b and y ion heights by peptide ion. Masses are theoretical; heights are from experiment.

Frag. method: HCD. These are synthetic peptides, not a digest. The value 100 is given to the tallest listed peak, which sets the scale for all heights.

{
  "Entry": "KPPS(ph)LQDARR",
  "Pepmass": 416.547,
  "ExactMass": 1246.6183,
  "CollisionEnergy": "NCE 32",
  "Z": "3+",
  "mz_array": [175.119, 201.632, 226.155, 259.146, 323.175, 379.717, 402.257, 517.284, 560.269, 645.343, 846.376],
  "intensity_array": [40, 100, 20, 2, 3, 12, 11, 3, 8, 2, 2],
  "label": ["y1", "y3(2+)", "b2", "y4(2+)", "y5(2+)", "y6(2+)", "y3", "y4", "y9(2+)", "y5", "b7"]
}

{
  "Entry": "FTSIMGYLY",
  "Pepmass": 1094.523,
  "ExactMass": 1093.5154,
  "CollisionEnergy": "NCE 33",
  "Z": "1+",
  "mz_array": [182.081, 249.123, 295.165, 336.155, 449.239, 458.229, 580.280, 637.301, 646.291, 800.365],
  "intensity_array": [10, 100, 58, 61, 29, 3, 6, 13, 3, 10],
  "label": ["y1", "b2", "y2", "b3", "b4", "y3", "b5", "b6", "y5", "b7"]
}

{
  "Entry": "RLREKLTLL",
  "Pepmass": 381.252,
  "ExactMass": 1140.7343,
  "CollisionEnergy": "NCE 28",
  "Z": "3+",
  "mz_array": [132.102, 245.186, 278.172, 342.219, 398.761, 426.294, 449.285, 505.827],
  "intensity_array": [53, 8, 4, 8, 18, 4, 61, 100],
  "label": ["y1", "y2", "b4(2+)", "b5(2+)", "b6(2+)", "b3", "b7(2+)", "b8(2+)"]
}

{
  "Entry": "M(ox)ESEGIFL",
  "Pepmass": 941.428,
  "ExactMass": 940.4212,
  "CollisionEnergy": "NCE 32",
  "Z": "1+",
  "mz_array": [277.085, 279.170, 364.117, 493.160, 550.181, 663.265, 810.334],
  "intensity_array": [100, 27, 41, 19, 54, 17, 4],
  "label": ["b2", "y2", "b3", "b4", "b5", "b6", "b7"]
}

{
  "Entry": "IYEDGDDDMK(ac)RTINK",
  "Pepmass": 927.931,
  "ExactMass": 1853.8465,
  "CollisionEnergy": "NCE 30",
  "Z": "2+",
  "mz_array": [147.113, 261.156, 277.155, 374.240, 406.197, 466.771, 475.287, 521.224, 524.284, 581.798, 631.389, 667.822, 725.336, 741.314, 789.857, 801.494, 808.300, 854.878, 871.388, 923.326, 932.535, 1047.562, 1162.589, 1277.615, 1334.637, 1449.664, 1481.621, 1578.706, 1594.705, 1708.748],
  "intensity_array": [15, 64, 61, 5, 12, 4, 9, 15, 5, 15, 22, 89, 50, 4, 74, 14, 4, 3, 100, 9, 43, 33, 32, 9, 38, 43, 12, 40, 25, 4],
  "label": ["y1", "y2", "b2", "y3", "b3", "y7(2+)", "y4", "b4", "y8(2+)", "y9(2+)", "y5", "y11(2+)", "y12(2+)", "b12(2+)", "y13(2+)", "y6", "b7", "b14(2+)", "y14(2+)", "b8", "y7", "y8", "y9", "y10", "y11", "y12", "b12", "y13", "b13", "b14"]
}

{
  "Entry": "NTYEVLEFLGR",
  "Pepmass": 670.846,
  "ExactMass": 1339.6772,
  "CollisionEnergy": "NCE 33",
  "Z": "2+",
  "mz_array": [175.119, 216.098, 232.140, 345.224, 379.161, 492.293, 508.204, 607.272, 621.336, 734.420, 833.488, 962.531, 1125.594, 1226.642],
  "intensity_array": [8, 39, 15, 10, 13, 37, 17, 4, 53, 100, 84, 84, 68, 1],
  "label": ["y1", "b2", "y2", "y3", "b3", "y4", "b4", "b5", "y5", "y6", "y7", "y8", "y9", "y10"]
}

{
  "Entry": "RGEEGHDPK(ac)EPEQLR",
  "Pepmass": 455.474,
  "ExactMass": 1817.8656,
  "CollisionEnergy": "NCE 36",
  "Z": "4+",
  "mz_array": [175.119, 288.203, 321.682, 333.651, 343.172, 391.165, 416.262, 439.691, 472.215, 524.744, 529.237, 545.304, 589.265, 642.357, 666.295, 771.400, 781.322, 878.375],
  "intensity_array": [27, 15, 17, 17, 7, 100, 42, 9, 11, 24, 16, 32, 11, 72, 19, 2, 96, 3],
  "label": ["y1", "y2", "y5(2+)", "b6(2+)", "b3", "b7(2+)", "y3", "b8(2+)", "b4", "b9(2+)", "b5", "y4", "b10(2+)", "y5", "b6", "y6", "b7", "b8"]
}

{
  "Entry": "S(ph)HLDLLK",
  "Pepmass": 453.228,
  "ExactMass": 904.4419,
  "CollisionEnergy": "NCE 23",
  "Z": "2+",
  "mz_array": [147.113, 260.197, 305.065, 369.729, 373.281, 418.149, 488.308, 533.176, 601.392, 646.260, 759.344],
  "intensity_array": [100, 19, 29, 16, 54, 12, 22, 33, 49, 36, 32],
  "label": ["y1", "y2", "b2", "y6(2+)", "y3", "b3", "y4", "b4", "y5", "b5", "b6"]
}

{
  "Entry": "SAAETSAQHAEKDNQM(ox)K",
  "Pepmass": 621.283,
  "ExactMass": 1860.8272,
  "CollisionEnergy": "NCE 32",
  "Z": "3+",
  "mz_array": [159.076, 230.114, 294.148, 359.156, 422.207, 442.199, 460.204, 536.250, 558.759, 622.788, 651.277, 658.307, 701.823, 752.346, 779.372, 816.868, 852.386, 887.905, 908.414, 979.451, 1116.510],
  "intensity_array": [75, 33, 7, 8, 1, 4, 3, 10, 9, 5, 4, 13, 45, 96, 6, 51, 100, 4, 6, 9, 7],
  "label": ["b2", "b3", "y2", "b4", "y3", "b9(2+)", "b5", "y4", "y9(2+)", "y10(2+)", "y5", "y11(2+)", "y12(2+)", "y13(2+)", "y6", "y14(2+)", "y15(2+)", "y16(2+)", "y7", "y8", "y9"]
}

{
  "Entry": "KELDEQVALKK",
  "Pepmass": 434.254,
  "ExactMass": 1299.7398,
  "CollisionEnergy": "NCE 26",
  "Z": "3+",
  "mz_array": [147.113, 230.168, 275.208, 279.702, 371.229, 372.182, 388.292, 459.329, 486.256, 522.308, 558.397, 586.830, 615.298, 686.456, 743.357, 842.425],
  "intensity_array": [19, 29, 22, 13, 12, 7, 31, 100, 29, 10, 49, 17, 33, 6, 40, 7],
  "label": ["y1", "y4(2+)", "y2", "y5(2+)", "b3", "b6(2+)", "y3", "y4", "b4", "y9(2+)", "y5", "y10(2+)", "b5", "y6", "b6", "b7"]
}

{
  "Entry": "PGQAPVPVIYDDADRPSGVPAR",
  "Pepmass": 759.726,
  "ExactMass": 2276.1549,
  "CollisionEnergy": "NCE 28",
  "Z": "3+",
  "mz_array": [155.081, 172.108, 175.119, 283.140, 343.209, 354.177, 420.246, 451.230, 513.278, 550.298, 570.791, 683.383, 709.837, 766.379, 839.485, 864.439, 913.973, 962.500, 998.018, 1025.549, 1062.048, 1090.558, 1140.576],
  "intensity_array": [3, 2, 2, 31, 1, 27, 3, 2, 4, 6, 5, 2, 3, 5, 4, 39, 4, 100, 21, 2, 2, 9, 1],
  "label": ["b2", "y3(2+)", "y1", "b3", "y3", "b4", "y8(2+)", "b5", "y10(2+)", "b6", "y11(2+)", "y7", "y13(2+)", "y14(2+)", "y8", "y16(2+)", "y17(2+)", "y18(2+)", "y19(2+)", "y10", "y20(2+)", "y21(2+)", "y11"]
}

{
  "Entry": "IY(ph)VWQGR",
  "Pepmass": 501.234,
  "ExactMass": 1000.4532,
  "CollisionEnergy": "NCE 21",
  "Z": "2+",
  "mz_array": [175.119, 232.140, 323.177, 357.121, 360.199, 456.189, 546.278, 642.269, 645.347, 770.327, 888.376],
  "intensity_array": [3, 25, 1, 97, 27, 47, 57, 13, 100, 8, 45],
  "label": ["y1", "y2", "y5(2+)", "b2", "y3", "b3", "y4", "b4", "y5", "b5", "y6"]
}